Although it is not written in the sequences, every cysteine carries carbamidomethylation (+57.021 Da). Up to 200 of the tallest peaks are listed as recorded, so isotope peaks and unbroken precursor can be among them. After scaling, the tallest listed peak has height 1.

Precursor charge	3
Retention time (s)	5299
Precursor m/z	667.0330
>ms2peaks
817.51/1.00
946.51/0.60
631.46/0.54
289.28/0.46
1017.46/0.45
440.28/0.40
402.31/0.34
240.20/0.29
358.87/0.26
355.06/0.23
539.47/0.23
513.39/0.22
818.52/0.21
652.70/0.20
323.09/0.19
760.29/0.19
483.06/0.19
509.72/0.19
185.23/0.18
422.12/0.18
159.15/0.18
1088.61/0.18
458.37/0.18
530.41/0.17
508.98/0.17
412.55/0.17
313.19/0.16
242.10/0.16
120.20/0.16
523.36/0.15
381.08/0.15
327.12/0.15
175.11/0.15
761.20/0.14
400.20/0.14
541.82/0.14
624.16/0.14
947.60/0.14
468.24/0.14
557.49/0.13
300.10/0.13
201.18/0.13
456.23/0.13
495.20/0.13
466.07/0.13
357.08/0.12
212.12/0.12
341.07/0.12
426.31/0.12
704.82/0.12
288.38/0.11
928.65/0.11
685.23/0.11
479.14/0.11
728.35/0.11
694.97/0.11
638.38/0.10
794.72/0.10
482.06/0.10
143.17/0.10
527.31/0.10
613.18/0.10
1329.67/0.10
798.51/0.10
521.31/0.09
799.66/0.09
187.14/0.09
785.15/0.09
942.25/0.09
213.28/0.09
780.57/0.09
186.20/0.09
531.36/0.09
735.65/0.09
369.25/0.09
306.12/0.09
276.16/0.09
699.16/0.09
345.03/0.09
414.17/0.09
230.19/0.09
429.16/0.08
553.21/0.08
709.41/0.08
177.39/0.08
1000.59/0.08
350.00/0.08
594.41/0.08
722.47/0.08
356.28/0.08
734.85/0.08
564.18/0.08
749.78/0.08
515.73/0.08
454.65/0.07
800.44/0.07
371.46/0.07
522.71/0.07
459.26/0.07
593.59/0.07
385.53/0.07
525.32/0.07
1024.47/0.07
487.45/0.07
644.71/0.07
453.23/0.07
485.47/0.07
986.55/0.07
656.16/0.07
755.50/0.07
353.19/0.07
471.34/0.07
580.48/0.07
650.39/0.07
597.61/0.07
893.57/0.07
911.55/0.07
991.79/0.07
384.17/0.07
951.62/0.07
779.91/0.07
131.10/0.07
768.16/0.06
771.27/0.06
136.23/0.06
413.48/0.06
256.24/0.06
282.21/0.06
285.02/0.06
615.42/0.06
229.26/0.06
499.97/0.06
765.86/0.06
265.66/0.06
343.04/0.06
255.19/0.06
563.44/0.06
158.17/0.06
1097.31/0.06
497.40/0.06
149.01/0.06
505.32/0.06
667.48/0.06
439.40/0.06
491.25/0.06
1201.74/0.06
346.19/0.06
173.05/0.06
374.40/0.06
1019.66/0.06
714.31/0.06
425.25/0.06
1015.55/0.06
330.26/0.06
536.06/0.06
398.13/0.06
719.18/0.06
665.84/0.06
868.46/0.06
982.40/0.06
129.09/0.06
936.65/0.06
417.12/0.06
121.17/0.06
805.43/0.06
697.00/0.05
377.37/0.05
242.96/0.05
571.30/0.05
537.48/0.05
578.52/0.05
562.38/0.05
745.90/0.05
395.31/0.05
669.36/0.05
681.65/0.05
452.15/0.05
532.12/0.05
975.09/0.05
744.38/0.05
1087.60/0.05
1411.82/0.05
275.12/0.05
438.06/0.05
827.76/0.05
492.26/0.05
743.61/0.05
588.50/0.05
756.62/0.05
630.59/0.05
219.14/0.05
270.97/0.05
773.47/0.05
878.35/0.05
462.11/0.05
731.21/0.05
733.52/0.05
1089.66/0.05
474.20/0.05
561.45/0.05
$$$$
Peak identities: 175.11 = y1 | 289.28 = y2 | 402.31 = y3 | 530.41 = y4 | 631.46 = y5 | 817.51 = y7 | 946.51 = y8 | 1017.46 = y9 | 1088.61 = y10 | 1201.74 = y11 | 1329.67 = y13 | 159.15 = b2 | 458.37 = b5 | 557.49 = b6 | 798.51 = b9 | 911.55 = b10 | 527.31 = b12++ | 685.23 = b15++ | 735.65 = b16++ | 513.39 = y4-NH3 | 240.20 = b3-H2O | 440.28 = b5-H2O | 780.57 = b9-H2O | 483.06 = b11-H2O++ | 230.19 = a3 | 459.26 = b5 isotope | 818.52 = y7 isotope | 947.60 = y8 isotope | 1089.66 = y10 isotope
Proposed peptides:
  ASVSLVIGALAAEGETQINR - 99%
Modified residues: none; Molecular formula: C85H147N25O30; Theoretical neutral mass: 1998.0746 Da; Matched intensity: 32%; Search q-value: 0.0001; Source protein: UDP-N-acetylglucosamine 1-carboxyvinyltransferase (murA, A9W480); Neutral mass: 1998.077 Da; Residues whose order the peaks leave open: A1-S2, V3-L5, G8-A9, G14-E15

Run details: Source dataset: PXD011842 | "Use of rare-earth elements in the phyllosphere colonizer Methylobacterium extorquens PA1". The origin of the sample is Methylorubrum extorquens PA1. Conditions of this sample: strain: PA1; material: bacterial cells. The protease used was trypsin. Spectra were acquired by HCD fragmentation; the instrument was Orbitrap Fusion. Fragment m/z values are accurate only to about 0.5.